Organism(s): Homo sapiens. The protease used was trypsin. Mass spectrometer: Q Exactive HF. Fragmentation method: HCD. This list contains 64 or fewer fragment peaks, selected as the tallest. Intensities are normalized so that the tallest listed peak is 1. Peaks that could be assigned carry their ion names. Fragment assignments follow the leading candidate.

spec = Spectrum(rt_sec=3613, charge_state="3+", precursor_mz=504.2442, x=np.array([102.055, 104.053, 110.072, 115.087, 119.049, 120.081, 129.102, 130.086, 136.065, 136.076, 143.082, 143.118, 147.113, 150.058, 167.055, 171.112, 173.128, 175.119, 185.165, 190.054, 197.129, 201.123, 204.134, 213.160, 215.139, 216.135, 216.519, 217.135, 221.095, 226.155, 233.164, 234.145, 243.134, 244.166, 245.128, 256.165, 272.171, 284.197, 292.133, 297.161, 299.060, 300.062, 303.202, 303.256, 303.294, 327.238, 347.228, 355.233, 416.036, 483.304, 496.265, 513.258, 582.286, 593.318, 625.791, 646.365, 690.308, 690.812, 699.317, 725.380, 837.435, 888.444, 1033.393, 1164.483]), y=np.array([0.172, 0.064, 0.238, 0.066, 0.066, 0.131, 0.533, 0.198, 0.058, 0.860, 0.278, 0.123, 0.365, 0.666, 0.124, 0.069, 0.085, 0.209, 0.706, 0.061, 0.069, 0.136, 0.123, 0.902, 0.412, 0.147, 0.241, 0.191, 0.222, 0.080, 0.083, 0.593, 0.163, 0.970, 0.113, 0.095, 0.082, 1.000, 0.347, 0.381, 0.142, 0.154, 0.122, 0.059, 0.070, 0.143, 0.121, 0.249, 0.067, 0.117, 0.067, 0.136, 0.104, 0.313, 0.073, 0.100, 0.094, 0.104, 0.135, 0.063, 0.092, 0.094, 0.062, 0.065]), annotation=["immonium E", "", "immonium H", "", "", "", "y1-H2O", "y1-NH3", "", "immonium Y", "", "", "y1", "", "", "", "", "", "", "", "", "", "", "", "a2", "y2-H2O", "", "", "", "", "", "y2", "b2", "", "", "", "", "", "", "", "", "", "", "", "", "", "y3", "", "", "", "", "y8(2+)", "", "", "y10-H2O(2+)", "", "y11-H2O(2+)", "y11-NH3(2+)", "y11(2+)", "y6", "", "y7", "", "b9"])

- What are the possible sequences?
  LEENHYNTYISK
Reliability: 99%